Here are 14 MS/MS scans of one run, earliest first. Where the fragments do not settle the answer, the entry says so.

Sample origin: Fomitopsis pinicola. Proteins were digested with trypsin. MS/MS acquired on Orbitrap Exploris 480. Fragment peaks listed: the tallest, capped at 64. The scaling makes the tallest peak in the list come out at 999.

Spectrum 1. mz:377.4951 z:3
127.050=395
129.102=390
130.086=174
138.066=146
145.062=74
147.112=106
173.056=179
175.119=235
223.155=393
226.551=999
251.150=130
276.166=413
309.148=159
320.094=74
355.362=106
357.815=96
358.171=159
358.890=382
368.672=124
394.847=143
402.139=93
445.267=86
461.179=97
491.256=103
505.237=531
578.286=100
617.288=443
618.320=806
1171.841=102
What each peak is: 129.102 = y1-H2O; 130.086 = y1-NH3; 145.062 = a2; 147.112 = y1; 173.056 = b2; 358.171 = y6²⁺; 491.256 = y4; 578.286 = y5
Peptide: GDDGAHSTNEK (very likely, 90%)

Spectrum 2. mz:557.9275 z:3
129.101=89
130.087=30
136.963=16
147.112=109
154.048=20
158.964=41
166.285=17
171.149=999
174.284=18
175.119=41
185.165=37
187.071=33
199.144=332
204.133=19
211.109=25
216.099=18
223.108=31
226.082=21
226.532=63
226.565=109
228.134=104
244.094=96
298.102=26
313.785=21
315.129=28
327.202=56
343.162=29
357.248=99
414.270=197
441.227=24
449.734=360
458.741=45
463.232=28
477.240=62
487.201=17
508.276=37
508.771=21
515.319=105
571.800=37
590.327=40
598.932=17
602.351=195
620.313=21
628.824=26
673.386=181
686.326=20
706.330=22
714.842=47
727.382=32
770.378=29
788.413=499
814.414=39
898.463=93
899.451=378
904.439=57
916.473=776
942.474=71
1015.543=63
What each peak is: 175.119 = y1; 216.099 = a3; 226.082 = b3-H2O; 244.094 = b3; 463.232 = y8-NH3²⁺; 477.240 = y4; 571.800 = y10²⁺; 590.327 = y5; 620.313 = y11-NH3²⁺; 628.824 = y11²⁺; 686.326 = y12²⁺; 706.330 = y13-NH3²⁺; 714.842 = y13²⁺; 727.382 = y6; 814.414 = y7; 942.474 = y8
Peptide: GGEGDNSLQSHLSSQR (very likely, 90%)
Apparently also in the isolation window: VVQDASTGPLK, charge 2, m/z 557.81; its peaks: 147.112 = y1; 199.144 = b2; 327.202 = b3; 357.248 = y3; 414.270 = y4; 515.319 = y5; 602.351 = y6; 673.386 = y7; 788.413 = y8; 916.473 = y9; 1015.543 = y10

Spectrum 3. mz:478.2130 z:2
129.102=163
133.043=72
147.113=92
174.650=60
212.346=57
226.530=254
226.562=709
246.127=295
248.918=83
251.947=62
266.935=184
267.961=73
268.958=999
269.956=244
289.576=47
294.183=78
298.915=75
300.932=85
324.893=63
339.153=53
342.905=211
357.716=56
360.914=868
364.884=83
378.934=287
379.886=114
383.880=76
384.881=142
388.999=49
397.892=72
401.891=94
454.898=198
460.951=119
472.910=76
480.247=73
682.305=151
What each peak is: 129.102 = y1-H2O; 133.043 = a1; 147.113 = y1; 246.127 = a2; 294.183 = y2; 480.247 = y4; 682.305 = y6
Peptide: C[+57.0215]ISDGEFK (very likely, 90%)

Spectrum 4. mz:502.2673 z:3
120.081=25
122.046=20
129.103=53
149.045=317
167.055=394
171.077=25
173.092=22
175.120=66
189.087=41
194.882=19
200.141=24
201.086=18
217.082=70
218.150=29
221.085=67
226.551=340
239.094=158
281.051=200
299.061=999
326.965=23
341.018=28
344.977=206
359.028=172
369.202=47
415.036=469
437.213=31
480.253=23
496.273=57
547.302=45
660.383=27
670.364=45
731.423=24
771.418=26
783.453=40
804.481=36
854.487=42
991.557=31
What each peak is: 175.120 = y1; 189.087 = a2; 217.082 = b2; 369.202 = y3; 496.273 = y9²⁺; 670.364 = y6; 783.453 = y7; 854.487 = y8; 991.557 = y9
Peptide: TDTPVHALSTLGHR (very likely, 90%)

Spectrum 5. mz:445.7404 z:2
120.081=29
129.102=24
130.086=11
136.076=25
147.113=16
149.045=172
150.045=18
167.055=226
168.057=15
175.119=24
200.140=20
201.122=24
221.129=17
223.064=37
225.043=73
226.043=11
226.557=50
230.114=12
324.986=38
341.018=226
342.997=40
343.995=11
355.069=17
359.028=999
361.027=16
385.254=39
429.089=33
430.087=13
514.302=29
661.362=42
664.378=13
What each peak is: 120.081 = Imm-F; 175.119 = y1; 230.114 = b3; 385.254 = y3; 514.302 = y4; 661.362 = y5
Peptide: AGTFEPLR (very likely, 90%)

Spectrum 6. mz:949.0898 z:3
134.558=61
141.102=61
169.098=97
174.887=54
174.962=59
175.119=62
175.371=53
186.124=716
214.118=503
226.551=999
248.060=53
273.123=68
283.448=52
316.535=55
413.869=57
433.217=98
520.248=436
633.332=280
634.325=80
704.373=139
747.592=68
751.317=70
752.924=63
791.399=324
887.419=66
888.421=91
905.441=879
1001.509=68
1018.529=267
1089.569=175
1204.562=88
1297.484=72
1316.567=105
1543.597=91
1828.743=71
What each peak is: 175.119 = y1; 186.124 = a2; 214.118 = b2; 433.217 = y4; 520.248 = y5; 633.332 = y6; 704.373 = y7; 751.317 = b7; 791.399 = y8; 887.419 = y9-H2O; 888.421 = y9-NH3; 905.441 = y9; 1001.509 = y10-NH3; 1018.529 = y10; 1089.569 = y11; 1316.567 = y26²⁺
Peptide: NVMDYGAKGDGTTDDTDAINSAISSGNR (very likely, 90%)

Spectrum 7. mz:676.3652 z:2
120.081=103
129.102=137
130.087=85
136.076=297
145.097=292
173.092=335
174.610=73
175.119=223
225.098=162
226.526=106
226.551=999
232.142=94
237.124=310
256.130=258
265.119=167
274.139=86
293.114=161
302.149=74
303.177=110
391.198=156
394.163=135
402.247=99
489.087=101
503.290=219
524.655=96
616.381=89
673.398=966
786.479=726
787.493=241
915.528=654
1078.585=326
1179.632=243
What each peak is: 136.076 = Imm-Y; 145.097 = a2; 173.092 = b2; 175.119 = y1; 232.142 = y2; 237.124 = internal TY-CO; 256.130 = b3-H2O; 265.119 = internal TY; 274.139 = b3; 293.114 = internal YE; 303.177 = y3; 394.163 = internal TYE; 402.247 = y4; 503.290 = y5; 616.381 = y6; 673.398 = y7; 786.479 = y8; 915.528 = y9; 1078.585 = y10; 1179.632 = y11
Peptide: TATYELGLTVAGR (near certain, 99%)

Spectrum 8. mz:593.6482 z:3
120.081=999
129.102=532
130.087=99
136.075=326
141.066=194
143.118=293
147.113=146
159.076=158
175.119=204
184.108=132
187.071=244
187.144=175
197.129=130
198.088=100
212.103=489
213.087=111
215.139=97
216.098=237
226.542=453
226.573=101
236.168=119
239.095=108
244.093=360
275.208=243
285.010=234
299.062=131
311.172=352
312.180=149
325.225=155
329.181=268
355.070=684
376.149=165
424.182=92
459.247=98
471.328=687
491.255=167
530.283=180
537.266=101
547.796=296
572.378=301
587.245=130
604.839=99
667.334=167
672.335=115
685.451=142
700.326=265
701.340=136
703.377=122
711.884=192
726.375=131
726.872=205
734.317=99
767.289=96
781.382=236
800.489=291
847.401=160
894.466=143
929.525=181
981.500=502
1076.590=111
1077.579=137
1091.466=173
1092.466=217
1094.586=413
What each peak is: 120.081 = Imm-F; 159.076 = a2; 175.119 = y1; 187.071 = b2; 216.098 = a3; 244.093 = b3; 311.172 = internal INT-H2O; 312.180 = y2; 329.181 = internal INT; 459.247 = y3; 491.255 = y8²⁺; 530.283 = y4; 547.796 = y9²⁺; 667.334 = y5; 703.377 = y12-NH3²⁺; 711.884 = y12²⁺; 781.382 = y6; 894.466 = y7; 981.500 = y8; 1094.586 = y9
Peptide: ADGINTILSLNHAFHR (near certain, 99%)

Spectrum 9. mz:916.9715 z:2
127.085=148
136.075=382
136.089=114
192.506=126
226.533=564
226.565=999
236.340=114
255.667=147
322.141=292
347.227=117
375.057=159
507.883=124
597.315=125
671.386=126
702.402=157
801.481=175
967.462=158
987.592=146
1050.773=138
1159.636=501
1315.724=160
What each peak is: 347.227 = y3; 702.402 = y6; 801.481 = y7; 987.592 = y9; 1159.636 = y11; 1315.724 = y13
Peptide: GSTGGGTGVGDSVVNQLLSK (very likely, 90%)

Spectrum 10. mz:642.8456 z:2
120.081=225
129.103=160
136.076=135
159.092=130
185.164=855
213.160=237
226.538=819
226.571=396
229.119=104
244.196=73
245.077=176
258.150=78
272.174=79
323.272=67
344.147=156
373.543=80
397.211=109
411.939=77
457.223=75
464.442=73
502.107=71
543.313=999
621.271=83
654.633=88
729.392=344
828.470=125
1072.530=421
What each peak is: 129.103 = y1-H2O; 159.092 = Imm-W; 185.164 = a2; 213.160 = b2; 229.119 = internal LD; 245.077 = internal DE; 344.147 = internal DEV; 457.223 = b4; 543.313 = y5; 729.392 = y6; 828.470 = y7; 1072.530 = y9
Peptide: VLDEVWPGLEK (very likely, 90%)

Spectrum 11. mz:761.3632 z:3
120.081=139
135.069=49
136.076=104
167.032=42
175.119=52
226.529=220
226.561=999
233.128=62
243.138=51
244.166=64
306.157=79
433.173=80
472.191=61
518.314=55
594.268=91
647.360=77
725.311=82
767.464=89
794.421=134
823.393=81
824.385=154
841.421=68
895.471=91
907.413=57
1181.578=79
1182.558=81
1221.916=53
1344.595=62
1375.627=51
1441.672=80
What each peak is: 120.081 = Imm-F; 136.076 = Imm-Y; 175.119 = y1; 306.157 = y2; 433.173 = internal PYGD; 518.314 = y4; 594.268 = b5-NH3; 647.360 = y5; 725.311 = b6-NH3; 794.421 = y6; 823.393 = b7-H2O; 824.385 = b7-NH3; 895.471 = y7; 1181.578 = y10; 1441.672 = y12
Peptide: QFTPHMVPYGDNTFELVMR (very likely, 90%)

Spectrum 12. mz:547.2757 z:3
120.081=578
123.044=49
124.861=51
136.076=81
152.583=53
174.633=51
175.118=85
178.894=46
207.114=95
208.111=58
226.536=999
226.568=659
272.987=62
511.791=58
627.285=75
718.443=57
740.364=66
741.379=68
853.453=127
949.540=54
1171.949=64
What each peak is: 120.081 = Imm-F; 136.076 = Imm-Y; 175.118 = y1; 207.114 = a2; 627.285 = y5; 740.364 = y6; 853.453 = y7
Peptide: FSFEYIIIDEAHR (very likely, 90%)

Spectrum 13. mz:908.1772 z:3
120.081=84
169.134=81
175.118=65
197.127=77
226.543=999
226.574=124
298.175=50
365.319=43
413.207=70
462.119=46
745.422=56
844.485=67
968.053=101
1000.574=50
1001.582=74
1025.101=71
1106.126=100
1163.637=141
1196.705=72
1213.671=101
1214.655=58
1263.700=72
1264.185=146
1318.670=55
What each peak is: 169.134 = a2; 175.118 = y1; 197.127 = b2; 298.175 = b3; 745.422 = y7; 844.485 = y8; 968.053 = y19²⁺; 1000.574 = y10; 1106.126 = y21²⁺; 1163.637 = y22²⁺; 1196.705 = y12; 1263.700 = y24²⁺
Peptide: VPTVDYLSTRPSPLPVGVVASLAVER (very likely, 90%)

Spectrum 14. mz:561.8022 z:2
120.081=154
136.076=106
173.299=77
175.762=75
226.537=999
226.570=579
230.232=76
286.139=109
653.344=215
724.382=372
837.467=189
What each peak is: 120.081 = Imm-F; 286.139 = b3; 653.344 = y5; 724.382 = y6; 837.467 = y7
Peptide: ADVIALFMSR (toss-up, 45%); alternatively ADVLALFMSR (toss-up, 45%)